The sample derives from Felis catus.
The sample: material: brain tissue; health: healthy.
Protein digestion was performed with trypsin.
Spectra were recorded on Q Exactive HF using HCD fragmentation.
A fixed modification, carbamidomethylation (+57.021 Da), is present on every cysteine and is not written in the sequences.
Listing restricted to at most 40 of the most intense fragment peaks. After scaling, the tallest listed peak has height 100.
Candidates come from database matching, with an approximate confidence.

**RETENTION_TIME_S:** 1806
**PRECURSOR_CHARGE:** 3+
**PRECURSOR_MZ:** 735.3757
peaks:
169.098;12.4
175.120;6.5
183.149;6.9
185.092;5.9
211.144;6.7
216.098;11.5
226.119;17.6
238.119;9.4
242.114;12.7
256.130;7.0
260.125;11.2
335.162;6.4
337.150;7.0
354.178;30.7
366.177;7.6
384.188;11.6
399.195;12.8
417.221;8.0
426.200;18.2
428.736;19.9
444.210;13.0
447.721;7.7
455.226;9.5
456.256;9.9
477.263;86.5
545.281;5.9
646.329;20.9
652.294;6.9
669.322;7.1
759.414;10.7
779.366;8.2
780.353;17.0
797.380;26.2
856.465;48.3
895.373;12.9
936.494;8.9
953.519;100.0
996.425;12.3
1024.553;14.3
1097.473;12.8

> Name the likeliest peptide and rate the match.
1. SPTSAPQQPASQAPPLTQGQGR [99%]

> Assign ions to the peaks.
[(169.098, "internal AP"), (175.120, "y1"), (183.149, "internal PL-28"), (185.092, "b2"), (211.144, "internal PL"), (216.098, "internal SQ"), (226.119, "internal PQ"), (238.119, "internal SAP-18"), (242.114, "internal TSA-18"), (256.130, "internal SAP"), (260.125, "internal TSA"), (354.178, "internal PQQ"), (384.188, "internal SAPQ"), (417.221, "y4"), (426.200, "b5-18"), (428.736, "y8^2"), (444.210, "b5"), (455.226, "internal PASQA"), (477.263, "y9^2"), (545.281, "y5"), (646.329, "y6"), (652.294, "b7-17"), (669.322, "b7"), (759.414, "y7"), (779.366, "b8-18"), (780.353, "b8-17"), (797.380, "b8"), (856.465, "y8"), (936.494, "y9-17"), (953.519, "y9"), (1024.553, "y10")]